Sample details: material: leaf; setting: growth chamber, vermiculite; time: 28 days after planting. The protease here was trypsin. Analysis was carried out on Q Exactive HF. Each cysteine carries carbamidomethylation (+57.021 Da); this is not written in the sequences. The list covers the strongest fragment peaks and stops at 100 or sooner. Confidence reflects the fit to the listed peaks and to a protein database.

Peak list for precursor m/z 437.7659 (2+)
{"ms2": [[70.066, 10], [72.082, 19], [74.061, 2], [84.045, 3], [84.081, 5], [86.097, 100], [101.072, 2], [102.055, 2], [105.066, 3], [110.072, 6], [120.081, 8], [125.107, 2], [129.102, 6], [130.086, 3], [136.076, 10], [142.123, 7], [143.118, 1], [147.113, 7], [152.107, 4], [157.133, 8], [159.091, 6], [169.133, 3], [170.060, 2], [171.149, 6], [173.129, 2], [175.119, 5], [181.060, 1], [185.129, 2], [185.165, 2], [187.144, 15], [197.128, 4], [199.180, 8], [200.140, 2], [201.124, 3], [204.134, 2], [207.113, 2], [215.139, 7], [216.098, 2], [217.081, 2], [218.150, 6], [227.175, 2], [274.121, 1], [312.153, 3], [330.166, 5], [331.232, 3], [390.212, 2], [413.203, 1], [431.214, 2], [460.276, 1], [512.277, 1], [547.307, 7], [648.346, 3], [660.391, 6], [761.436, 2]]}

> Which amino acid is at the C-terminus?
Lysine [K].

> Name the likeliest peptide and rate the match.
LTLSEIAK (confidence 99%)

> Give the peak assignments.
| m/z | ion |
|---|---|
| 74.061 | immonium T |
| 84.045 | immonium E-H2O |
| 84.081 | immonium K-NH3 |
| 86.097 | immonium L/I |
| 102.055 | immonium E |
| 129.102 | y1-H2O |
| 130.086 | y1-NH3 |
| 147.113 | y1 |
| 157.133 | int. IA-CO |
| 185.129 | int. IA |
| 187.144 | a2 |
| 197.128 | b2-H2O |
| 200.140 | y2-H2O |
| 201.124 | y2-NH3 |
| 215.139 | b2 |
| 217.081 | int. SE |
| 218.150 | y2 |
| 312.153 | int. LSE-H2O |
| 330.166 | int. LSE |
| 331.232 | y3 |
| 431.214 | int. TLSE |
| 460.276 | y4 |
| 547.307 | y5 |
| 660.391 | y6 |
| 761.436 | y7 |

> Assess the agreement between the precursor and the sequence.
Error +0.1 ppm vs. calculated m/z 437.7658.